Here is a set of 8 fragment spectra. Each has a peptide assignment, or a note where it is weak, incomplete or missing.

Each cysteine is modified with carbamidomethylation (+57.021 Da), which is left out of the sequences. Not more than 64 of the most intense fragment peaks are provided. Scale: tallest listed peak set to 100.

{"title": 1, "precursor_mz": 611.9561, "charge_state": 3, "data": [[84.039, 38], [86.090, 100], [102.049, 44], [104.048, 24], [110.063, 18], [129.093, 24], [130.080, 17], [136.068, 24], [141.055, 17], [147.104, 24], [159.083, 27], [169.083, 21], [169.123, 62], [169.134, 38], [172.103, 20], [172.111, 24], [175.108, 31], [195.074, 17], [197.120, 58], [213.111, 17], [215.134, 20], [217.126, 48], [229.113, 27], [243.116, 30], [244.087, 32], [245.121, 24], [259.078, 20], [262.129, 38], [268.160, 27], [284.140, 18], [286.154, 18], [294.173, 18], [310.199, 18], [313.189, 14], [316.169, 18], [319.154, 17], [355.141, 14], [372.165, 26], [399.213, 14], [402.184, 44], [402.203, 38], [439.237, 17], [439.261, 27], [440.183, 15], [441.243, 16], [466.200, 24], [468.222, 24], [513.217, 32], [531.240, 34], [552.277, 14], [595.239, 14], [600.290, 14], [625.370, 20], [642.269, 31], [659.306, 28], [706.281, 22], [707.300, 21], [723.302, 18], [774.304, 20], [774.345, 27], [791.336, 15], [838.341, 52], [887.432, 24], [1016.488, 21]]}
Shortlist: {"MIAPVLEELDQEM(+15.99)GDK": "90%"}
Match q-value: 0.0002; Taxon: Bacillus subtilis; Neutral mass: 1832.846 Da
Matched peaks:
| m/z | ion |
|---|---|
| 316.169 | b3 |
| 402.203 | y4-CH4SO |
| 466.200 | y4 |
| 531.240 | y5-CH4SO |
| 595.239 | y5 |
| 625.370 | b6 |
| 659.306 | y6-CH4SO |
| 706.281 | y6-NH3 |
| 723.302 | y6 |
| 838.341 | y7 |

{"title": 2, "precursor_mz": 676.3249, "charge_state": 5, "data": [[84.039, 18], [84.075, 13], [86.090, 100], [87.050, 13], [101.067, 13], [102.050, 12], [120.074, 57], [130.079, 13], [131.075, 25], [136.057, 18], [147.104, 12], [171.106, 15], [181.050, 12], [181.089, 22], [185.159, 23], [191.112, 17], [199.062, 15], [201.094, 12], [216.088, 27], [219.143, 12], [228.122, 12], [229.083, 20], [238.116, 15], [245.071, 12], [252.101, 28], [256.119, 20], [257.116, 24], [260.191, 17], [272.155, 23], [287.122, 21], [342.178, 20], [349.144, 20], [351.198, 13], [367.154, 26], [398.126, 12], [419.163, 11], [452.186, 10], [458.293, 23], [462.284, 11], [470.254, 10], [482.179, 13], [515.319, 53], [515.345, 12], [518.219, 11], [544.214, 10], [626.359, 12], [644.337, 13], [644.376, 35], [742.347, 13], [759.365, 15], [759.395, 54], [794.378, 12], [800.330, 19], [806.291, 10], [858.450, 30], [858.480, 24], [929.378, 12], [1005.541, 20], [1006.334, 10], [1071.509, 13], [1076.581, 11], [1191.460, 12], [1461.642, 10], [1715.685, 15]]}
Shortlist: {"SAIANAEHNYEM(+15.99)DANNLVISQAFVDEGPTLK": "60%"}
Neutral mass: 3376.588 Da
Matched peaks:
| m/z | ion |
|---|---|
| 458.293 | y4 |
| 515.319 | y5 |
| 626.359 | y6-H2O |
| 742.347 | y7-NH3 |
| 759.395 | y7 |
| 794.378 | b8 |
| 858.450 | y8 |
| 929.378 | b17-NH3++ |
| 1005.541 | y9 |
| 1076.581 | y10 |

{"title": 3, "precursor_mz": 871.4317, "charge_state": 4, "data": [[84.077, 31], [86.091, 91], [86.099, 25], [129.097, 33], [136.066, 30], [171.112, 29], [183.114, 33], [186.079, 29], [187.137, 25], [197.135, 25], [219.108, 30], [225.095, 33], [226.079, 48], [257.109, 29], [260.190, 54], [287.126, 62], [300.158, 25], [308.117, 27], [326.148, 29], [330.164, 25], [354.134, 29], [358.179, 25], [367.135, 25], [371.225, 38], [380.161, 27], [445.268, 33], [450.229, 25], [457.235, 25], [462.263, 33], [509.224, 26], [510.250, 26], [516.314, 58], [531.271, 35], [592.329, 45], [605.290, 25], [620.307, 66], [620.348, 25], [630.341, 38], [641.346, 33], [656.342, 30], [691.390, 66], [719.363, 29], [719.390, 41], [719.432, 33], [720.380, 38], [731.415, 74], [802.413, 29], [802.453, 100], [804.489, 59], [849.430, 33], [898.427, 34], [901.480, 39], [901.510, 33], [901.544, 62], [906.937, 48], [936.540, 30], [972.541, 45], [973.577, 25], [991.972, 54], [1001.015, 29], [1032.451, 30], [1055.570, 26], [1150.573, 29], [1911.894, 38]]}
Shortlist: {"RAGYTAVIS(+79.97)HRSGETEDSTIADIAVATNAGQIK": "75%", "RAGYTAVISHRS(+79.97)GETEDSTIADIAVATNAGQIK": "10%"}
These differ only in where the modification sits.
Taxon: Bacillus subtilis; Neutral mass: 3481.698 Da
Matched peaks (best match):
| m/z | ion |
|---|---|
| 86.099 | immonium L/I |
| 300.158 | int(IAD) |
| 371.225 | y3-NH3 |
| 380.161 | int(VIS(+79.97)) |
| 445.268 | y4 |
| 516.314 | y5 |
| 531.271 | b5-H2O |
| 592.329 | y12-NH3++ |
| 620.307 | b6 |
| 641.346 | b12-H3PO4++ |
| 691.390 | a7 |
| 719.390 | b7 |
| 731.415 | y7 |
| 802.453 | y8 |
| 849.430 | b16-H3PO4++ |
| 898.427 | b16++ |
| 901.480 | b9-H3PO4 |
| 901.510 | y9 |
| 906.937 | b17-H3PO4++ |
| 972.541 | y10 |

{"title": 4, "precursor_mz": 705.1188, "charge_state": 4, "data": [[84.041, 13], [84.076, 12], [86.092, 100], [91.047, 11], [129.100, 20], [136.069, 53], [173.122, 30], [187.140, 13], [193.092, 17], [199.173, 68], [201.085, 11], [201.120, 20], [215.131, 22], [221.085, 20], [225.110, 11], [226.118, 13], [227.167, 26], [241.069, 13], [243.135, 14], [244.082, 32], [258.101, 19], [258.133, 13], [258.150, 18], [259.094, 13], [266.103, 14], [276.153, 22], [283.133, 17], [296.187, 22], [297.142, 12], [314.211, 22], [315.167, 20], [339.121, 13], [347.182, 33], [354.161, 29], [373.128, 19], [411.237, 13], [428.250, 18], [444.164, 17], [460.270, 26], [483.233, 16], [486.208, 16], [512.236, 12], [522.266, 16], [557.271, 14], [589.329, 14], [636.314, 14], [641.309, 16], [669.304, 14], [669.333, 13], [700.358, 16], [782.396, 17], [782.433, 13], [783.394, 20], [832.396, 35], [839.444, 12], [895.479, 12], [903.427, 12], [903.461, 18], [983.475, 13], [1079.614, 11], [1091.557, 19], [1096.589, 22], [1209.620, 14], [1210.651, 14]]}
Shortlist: {"IISINPANKEEIIGYASTADQELAEK": "60%"}
Neutral mass: 2816.446 Da
Matched peaks:
| m/z | ion |
|---|---|
| 129.100 | y1-H2O |
| 276.153 | y2 |
| 314.211 | b3 |
| 347.182 | y3 |
| 460.270 | y4 |
| 589.329 | y5 |
| 700.358 | y6-NH3 |
| 832.396 | y7 |
| 903.427 | y8 |
| 1209.620 | b11 |

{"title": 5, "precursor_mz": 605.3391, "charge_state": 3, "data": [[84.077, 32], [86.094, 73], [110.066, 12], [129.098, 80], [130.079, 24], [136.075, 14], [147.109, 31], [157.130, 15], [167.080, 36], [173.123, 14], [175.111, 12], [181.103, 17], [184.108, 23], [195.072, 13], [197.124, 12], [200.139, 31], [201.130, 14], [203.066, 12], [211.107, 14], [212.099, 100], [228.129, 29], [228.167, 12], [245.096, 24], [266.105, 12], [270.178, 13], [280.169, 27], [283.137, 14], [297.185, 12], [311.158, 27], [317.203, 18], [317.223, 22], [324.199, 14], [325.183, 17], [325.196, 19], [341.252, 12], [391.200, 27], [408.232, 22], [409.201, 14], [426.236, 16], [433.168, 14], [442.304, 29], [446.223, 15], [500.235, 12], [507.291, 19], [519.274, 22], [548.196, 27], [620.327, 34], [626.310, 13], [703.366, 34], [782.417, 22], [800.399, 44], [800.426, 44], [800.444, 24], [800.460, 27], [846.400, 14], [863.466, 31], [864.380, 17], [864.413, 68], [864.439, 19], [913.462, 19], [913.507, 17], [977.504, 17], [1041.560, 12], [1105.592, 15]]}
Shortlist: {"IAPNITVKIPM(+15.99)TSDGLK": "90%"}
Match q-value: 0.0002; Taxon: Bacillus subtilis; Neutral mass: 1812.995 Da
Matched peaks:
| m/z | ion |
|---|---|
| 86.094 | immonium L/I |
| 317.223 | y3 |
| 519.274 | y5 |
| 620.327 | y6 |
| 703.366 | y7-CH4SO |
| 846.400 | y8-H2O |
| 864.413 | y8 |
| 913.507 | y9-CH4SO |
| 977.504 | y9 |
| 1105.592 | y10 |

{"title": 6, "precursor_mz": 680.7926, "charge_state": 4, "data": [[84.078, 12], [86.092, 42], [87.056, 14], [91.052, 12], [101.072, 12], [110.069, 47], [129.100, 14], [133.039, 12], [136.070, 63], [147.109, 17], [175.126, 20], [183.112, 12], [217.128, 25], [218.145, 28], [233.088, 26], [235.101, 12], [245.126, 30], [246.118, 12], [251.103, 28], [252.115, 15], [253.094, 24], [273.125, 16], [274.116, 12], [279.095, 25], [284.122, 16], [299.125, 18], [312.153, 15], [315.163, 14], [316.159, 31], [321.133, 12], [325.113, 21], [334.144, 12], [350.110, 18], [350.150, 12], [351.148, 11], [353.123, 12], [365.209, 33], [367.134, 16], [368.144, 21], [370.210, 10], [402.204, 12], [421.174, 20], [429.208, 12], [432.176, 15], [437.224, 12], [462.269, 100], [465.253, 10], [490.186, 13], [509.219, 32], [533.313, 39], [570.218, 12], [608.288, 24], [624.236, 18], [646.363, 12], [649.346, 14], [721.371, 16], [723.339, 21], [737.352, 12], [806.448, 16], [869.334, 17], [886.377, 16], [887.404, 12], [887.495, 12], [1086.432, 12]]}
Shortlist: {"YDAANHDVIS(+79.97)NASCTTNCLAPFAK": "25%", "YDAANHDVISNAS(+79.97)CTTNCLAPFAK": "20%", "YDAANHDVISNASCT(+79.97)TNCLAPFAK": "20%", "YDAANHDVISNASCTT(+79.97)NCLAPFAK": "20%"}
These differ only in where the modification sits.
Taxon: Bacillus subtilis; Neutral mass: 2719.141 Da
Matched peaks (best match):
| m/z | ion |
|---|---|
| 87.056 | immonium N |
| 110.069 | immonium H |
| 183.112 | y3++ |
| 251.103 | a2 |
| 279.095 | b2 |
| 367.134 | int(NHD) |
| 421.174 | b4 |
| 462.269 | y4 |
| 533.313 | y5 |
| 869.334 | b8-NH3 |
| 886.377 | b8 |

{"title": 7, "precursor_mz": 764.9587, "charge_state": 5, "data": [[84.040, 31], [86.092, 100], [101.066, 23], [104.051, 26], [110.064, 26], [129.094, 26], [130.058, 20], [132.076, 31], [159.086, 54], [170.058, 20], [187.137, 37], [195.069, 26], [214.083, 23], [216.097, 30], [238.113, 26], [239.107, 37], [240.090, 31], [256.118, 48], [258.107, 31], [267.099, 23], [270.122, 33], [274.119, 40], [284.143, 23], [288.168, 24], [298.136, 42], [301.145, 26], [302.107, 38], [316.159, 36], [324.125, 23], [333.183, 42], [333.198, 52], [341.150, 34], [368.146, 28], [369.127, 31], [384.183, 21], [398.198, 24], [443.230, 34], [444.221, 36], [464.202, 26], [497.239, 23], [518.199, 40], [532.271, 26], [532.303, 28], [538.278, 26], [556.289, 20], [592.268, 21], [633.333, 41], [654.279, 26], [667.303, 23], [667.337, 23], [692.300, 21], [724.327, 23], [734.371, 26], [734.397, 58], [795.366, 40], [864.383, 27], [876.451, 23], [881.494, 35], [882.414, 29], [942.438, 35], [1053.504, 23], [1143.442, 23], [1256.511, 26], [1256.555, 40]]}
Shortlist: {"IGETHEGASQMDWMEQEQERGITITSAATTAQWK": "60%"}
Neutral mass: 3819.757 Da
Matched peaks:
| m/z | ion |
|---|---|
| 104.051 | immonium M |
| 333.198 | y2 |
| 444.221 | y3-NH3 |
| 633.333 | y5 |
| 667.303 | b6 |
| 724.327 | b7 |
| 734.371 | y6 |
| 795.366 | b8 |
| 864.383 | b9-H2O |
| 876.451 | y8 |
| 1256.511 | b12 |

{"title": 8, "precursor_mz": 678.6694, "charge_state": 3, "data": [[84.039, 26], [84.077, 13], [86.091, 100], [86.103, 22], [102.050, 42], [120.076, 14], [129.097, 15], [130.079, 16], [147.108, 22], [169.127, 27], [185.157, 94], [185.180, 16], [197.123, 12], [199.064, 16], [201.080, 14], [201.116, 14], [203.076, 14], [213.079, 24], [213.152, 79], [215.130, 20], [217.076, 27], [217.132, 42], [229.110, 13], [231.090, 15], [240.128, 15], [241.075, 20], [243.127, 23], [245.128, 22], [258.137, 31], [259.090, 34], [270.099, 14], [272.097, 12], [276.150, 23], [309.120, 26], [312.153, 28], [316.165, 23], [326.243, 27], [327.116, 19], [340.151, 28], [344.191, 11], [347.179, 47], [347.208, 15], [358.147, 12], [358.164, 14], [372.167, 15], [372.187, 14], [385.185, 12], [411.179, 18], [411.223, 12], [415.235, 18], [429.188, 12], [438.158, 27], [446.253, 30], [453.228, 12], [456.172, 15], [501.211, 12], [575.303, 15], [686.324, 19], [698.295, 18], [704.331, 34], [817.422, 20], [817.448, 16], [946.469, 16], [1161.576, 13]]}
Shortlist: {"IVLMASEEGGTEIEEVAEK": "90%"}
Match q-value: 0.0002; Taxon: Bacillus subtilis; Neutral mass: 2032.986 Da
Matched peaks:
| m/z | ion |
|---|---|
| 326.243 | b3 |
| 446.253 | y4 |
| 575.303 | y5 |
| 686.324 | y6-H2O |
| 817.422 | y7 |
| 946.469 | y8 |
| 1161.576 | y11 |

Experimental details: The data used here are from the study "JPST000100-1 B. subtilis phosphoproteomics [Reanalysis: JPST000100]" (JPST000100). In terms of species, the sample is from Bacillus subtilis. Conditions of this sample: extract: phosphopeptide enrichment. Protease used: trypsin. For these measurements the instrument was TripleTOF 5600.